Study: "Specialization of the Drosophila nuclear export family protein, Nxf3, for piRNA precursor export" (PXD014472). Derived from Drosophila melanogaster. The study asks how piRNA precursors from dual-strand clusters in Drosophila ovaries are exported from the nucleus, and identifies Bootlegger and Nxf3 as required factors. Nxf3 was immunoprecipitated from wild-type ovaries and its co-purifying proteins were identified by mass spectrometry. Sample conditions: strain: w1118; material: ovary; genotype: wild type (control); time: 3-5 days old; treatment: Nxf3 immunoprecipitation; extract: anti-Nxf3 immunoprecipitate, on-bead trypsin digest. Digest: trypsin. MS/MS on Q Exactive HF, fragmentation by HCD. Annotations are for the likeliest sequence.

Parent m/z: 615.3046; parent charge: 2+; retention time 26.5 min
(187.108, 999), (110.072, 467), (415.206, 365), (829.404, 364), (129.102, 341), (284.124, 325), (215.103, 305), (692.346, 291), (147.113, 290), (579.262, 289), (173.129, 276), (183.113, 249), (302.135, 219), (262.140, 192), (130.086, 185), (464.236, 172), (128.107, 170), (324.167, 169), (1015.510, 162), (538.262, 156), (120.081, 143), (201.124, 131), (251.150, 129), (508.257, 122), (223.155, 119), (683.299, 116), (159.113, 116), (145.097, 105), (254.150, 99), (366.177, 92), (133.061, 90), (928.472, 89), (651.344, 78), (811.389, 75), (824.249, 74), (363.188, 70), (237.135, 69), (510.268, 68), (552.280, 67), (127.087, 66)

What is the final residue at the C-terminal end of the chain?
K, lysine.

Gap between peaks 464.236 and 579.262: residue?
Measured gap 115.026 versus residue mass 115.027: a match to aspartate (D).

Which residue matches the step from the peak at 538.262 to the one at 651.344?
For a gap of 113.082, the match is leucine or isoleucine (L/I), with residue mass 113.084.

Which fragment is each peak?
187.108 [a2] | 110.072 [Imm-H] | 415.206 [y7²⁺] | 829.404 [y7] | 129.102 [y1-H2O] | 284.124 [b3-H2O] | 215.103 [b2] | 692.346 [y6] | 147.113 [y1] | 579.262 [y5] | 302.135 [b3] | 262.140 [y2] | 130.086 [y1-NH3] | 464.236 [y4] | 324.167 [SVH internal] | 1015.510 [y9] | 538.262 [b5] | 251.150 [HI internal] | 508.257 [y9²⁺] | 223.155 [HI-CO internal] | 366.177 [HID internal] | 928.472 [y8] | 651.344 [b6] | 811.389 [y7-H2O] | 363.188 [y3] | 237.135 [VH internal] | 510.268 [a5]

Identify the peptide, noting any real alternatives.
DVSVHIDTTDK - 0.99

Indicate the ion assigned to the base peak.
The ion at m/z 187.108 is a2, corresponding to the first 2 residues (DV), charge 1+, minus CO.